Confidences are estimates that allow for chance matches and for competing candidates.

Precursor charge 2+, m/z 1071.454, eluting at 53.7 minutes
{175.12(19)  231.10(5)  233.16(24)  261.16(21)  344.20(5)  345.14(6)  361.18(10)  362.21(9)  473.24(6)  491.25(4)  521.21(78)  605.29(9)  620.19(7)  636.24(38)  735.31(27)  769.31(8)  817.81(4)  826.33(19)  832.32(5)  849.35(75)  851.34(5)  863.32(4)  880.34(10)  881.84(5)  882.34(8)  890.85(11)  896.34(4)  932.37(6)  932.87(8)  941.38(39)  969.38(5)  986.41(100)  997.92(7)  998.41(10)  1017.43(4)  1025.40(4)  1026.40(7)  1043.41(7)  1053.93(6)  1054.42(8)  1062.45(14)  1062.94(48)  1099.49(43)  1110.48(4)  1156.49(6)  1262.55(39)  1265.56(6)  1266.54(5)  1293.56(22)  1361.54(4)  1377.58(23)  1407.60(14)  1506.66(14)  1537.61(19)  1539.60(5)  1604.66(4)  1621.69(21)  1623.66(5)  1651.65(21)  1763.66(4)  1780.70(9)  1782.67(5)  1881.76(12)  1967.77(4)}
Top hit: FLTENC(cam)DYLHNVDC(cam)GER
Chance of being right: 99%
Chemical formula: C89H132N26O32S2
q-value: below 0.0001
Observed mass: 2140.893 Da
Residues the ladder does not order: G15-E16
Peak assignments:
175.12 → y1+
231.10 → internal-TE
233.16 → a2+
261.16 → b2+
344.20 → b3-H2O+
345.14 → internal-TEN
361.18 → y3+
362.21 → b3+
473.24 → b4-H2O+
491.25 → b4+
521.21 → y4+
605.29 → b5+
636.24 → y5+
735.31 → y6+
769.31 → y12++
817.81 → y13-NH3++
826.33 → y13++
832.32 → y7-NH3+
849.35 → y7+
863.32 → b7-NH3+
880.34 → b7+
881.84 → y14-H2O++
882.34 → y14-NH3++
890.85 → y14++
932.37 → y15-H2O++
932.87 → y15-NH3++
941.38 → y15++
969.38 → y8-NH3+
986.41 → y8+
997.92 → y16++
1025.40 → b8-H2O+
1043.41 → b8+
1062.45 → parent-H2O++
1062.94 → parent-NH3++
1099.49 → y9+
1156.49 → b9+
1262.55 → y10+
1265.56 → a10+
1293.56 → b10+
1377.58 → y11+
1407.60 → b11+
1506.66 → b12+
1537.61 → y12+
1604.66 → b13-NH3+
1621.69 → b13+
1651.65 → y13+
1763.66 → y14-NH3+
1780.70 → y14+
1967.77 → b16+

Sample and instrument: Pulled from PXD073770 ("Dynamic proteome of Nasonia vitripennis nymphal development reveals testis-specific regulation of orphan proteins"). Biological source: Nasonia vitripennis. Digestion of the proteins employed trypsin. The instrument used was Q Exactive HF.